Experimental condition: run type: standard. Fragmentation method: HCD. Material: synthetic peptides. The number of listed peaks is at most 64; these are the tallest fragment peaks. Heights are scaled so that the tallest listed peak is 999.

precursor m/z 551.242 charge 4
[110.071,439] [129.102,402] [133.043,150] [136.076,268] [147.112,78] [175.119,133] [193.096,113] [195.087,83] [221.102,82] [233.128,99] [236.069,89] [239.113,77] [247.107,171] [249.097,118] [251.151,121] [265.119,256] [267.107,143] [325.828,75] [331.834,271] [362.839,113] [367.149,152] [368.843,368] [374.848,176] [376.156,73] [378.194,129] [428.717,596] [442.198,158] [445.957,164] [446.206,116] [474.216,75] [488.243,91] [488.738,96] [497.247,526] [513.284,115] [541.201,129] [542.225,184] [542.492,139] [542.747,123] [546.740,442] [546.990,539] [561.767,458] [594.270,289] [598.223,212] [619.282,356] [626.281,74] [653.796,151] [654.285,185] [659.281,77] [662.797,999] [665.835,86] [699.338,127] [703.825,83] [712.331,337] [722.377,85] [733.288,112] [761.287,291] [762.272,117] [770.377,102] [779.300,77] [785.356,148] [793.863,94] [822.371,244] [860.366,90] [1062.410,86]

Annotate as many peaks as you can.
m/z 662.80: y11²⁺
m/z 428.72: y7²⁺
m/z 546.99: prec-NH3⁴⁺
m/z 497.25: y8²⁺
m/z 561.77: y9²⁺
m/z 546.74: prec-H2O⁴⁺
m/z 110.07: immonium H
m/z 619.28: y10²⁺
m/z 712.33: y12²⁺
m/z 761.29: b6-H2O
m/z 594.27: y15³⁺
m/z 331.83: y8³⁺
m/z 136.08: immonium Y
m/z 265.12: a2
m/z 822.37: y14²⁺
m/z 598.22: b5-H2O
m/z 654.29: y11-NH3²⁺
m/z 374.85: y9³⁺
m/z 445.96: y15⁴⁺
m/z 442.20: y11³⁺
m/z 653.80: y11-H2O²⁺
m/z 785.36: y13-NH3²⁺
m/z 267.11: EH internal
m/z 175.12: y1
m/z 541.20: b4-H2O
m/z 378.19: y6²⁺
m/z 249.10: EH-H2O internal
m/z 446.21: y15⁴⁺ isotope
m/z 488.74: y8-NH3²⁺
m/z 793.86: y13²⁺
m/z 488.24: y8-H2O²⁺
m/z 1062.41: b9-H2O
m/z 195.09: HG internal
m/z 703.83: y12-NH3²⁺
m/z 221.10: HT-H2O internal
m/z 239.11: HT internal
m/z 779.30: b6

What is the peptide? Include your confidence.
#1 EYEHGYVSDEHTYSRSSR (confidence 99%)